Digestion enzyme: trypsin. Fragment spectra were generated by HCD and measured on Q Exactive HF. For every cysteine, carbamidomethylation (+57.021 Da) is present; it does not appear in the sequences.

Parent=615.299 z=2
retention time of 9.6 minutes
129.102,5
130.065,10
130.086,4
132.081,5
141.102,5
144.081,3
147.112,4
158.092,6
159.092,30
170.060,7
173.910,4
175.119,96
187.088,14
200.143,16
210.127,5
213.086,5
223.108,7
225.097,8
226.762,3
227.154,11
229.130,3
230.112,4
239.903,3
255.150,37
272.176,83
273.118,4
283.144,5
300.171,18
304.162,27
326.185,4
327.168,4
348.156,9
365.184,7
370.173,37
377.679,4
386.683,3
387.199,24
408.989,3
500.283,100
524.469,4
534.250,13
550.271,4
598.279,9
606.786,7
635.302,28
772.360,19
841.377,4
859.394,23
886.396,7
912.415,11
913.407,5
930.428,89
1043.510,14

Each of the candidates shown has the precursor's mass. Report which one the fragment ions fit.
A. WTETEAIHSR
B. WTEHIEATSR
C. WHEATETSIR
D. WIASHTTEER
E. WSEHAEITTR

Choice D, WIASHTTEER. Ion types: b and y; matched: 2 for A, 2 for B, 2 for C, 10 for D and 2 for E.

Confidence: 0.99
Peak identities: y1 (175.12); y2 (304.16); y4 (534.25); y5 (635.30); y6 (772.36); y6++ (386.68); y7 (859.39); y8 (930.43); y9 (1043.51); b2 (300.17); y1-NH3 (158.09); y6-H2O++ (377.68); y7-H2O (841.38); y8-H2O (912.42); y8-NH3 (913.41); a2 (272.18); p-NH3++ (606.79); SH internal (225.10); immonium W (159.09)